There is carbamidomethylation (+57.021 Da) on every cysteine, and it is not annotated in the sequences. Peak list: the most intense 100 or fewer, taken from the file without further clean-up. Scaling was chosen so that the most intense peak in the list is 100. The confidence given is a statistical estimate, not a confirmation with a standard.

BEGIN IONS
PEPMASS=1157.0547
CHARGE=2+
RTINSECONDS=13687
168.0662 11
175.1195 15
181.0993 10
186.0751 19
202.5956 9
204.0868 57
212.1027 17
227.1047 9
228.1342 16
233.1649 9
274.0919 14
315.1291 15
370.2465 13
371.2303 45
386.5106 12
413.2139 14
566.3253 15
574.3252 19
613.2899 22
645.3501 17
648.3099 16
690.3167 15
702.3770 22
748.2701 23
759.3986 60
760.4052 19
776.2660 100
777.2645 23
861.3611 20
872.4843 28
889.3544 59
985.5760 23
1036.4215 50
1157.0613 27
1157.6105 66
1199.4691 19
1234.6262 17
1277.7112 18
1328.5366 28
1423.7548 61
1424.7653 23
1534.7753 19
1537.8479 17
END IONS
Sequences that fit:
#1 DECSFHIFYQLLGGAGEQLK as its M+1 isotope (prob. 90%)
Elemental formula: C104H154N26O32S
Intensity explained: 59%
Bond coverage: 10 of 19
From protein: Myosin-14 (MYH14, Q7Z406)
Taxon: Homo sapiens
Observed mass: 2312.095 Da (M+1 peak)
Order not fixed by the main ion series: D1-H6, G16-K20
Marked peaks:
574.3252  y(5)+
645.3501  y(6)+ +A
702.3770  y(7)+ +G
759.3986  y(8)+ +G
872.4843  y(9)+ +L
985.5760  y(10)+ +L
1423.7548  y(13)+ +FYQ
776.2660  b(6)+
889.3544  b(7)+ +I
1036.4215  b(8)+ +F
1199.4691  b(9)+ +Y
370.2465  y(3)-H2O+
371.2303  y(3)-NH3+
748.2701  a(6)+
861.3611  a(7)+
228.1342  int(LGG)
315.1291  int(GEQ)
760.4052  y(8)+ iso1
777.2645  b(6)+ iso1
1424.7653  y(13)+ iso1

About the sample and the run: The biological material was derived from Homo sapiens. Conditions of this sample: material: colon mucosa biopsy; clinical group: rheumatoid arthritis, gastrointestinal healthy; method: label-free LC-MS/MS, Q Exactive Plus, positive DDA. Protein digestion was performed with trypsin. Fragmentation: HCD.